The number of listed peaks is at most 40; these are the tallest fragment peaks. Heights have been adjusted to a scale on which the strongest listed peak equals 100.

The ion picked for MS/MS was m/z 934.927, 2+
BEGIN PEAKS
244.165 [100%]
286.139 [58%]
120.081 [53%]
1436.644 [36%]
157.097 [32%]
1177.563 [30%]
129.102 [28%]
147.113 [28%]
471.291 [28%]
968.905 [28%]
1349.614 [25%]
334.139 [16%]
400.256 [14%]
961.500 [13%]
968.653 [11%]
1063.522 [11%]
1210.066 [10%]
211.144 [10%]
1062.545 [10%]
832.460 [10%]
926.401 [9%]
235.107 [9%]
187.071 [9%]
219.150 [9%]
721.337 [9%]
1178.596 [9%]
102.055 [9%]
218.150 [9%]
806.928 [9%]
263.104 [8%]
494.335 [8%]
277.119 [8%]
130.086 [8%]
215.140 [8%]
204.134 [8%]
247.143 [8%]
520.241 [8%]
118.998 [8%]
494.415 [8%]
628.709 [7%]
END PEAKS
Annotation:
  102.055 immonium E
  120.081 immonium F
  129.102 a(2)
  130.086 y(1)-NH3
  147.113 y(1)
  157.097 b(2)
  187.071 int. GE
  219.150 int. FV-CO
  235.107 int. FS
  244.165 y(2)
  247.143 int. FV
  263.104 int. DF
  277.119 int. EF
  286.139 b(3)
  334.139 int. GEF
  400.256 y(4)
  471.291 y(5)
  520.241 b(5)
  832.460 y(8)
  961.500 y(9)
  1062.545 y(10)
  1177.563 y(11)
  1349.614 y(13)
  1436.644 y(14)
Ranking:
1) VGEFSGDDTEDFVAGVPK - near certain, 99%
Mods: none | Chemical formula: C82H121N19O31 | Calculated monoisotopic mass: 1867.8476 Da | Explained intensity: 77% | From protein: Integrin alpha-5 (ITGA5, P08648) | Residues: 278-295 | Observed mass: 1867.839 Da

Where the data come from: The sample analysed here came from Homo sapiens. Sample details: method: Q Exactive, LC-MS/MS. Fragmented by HCD.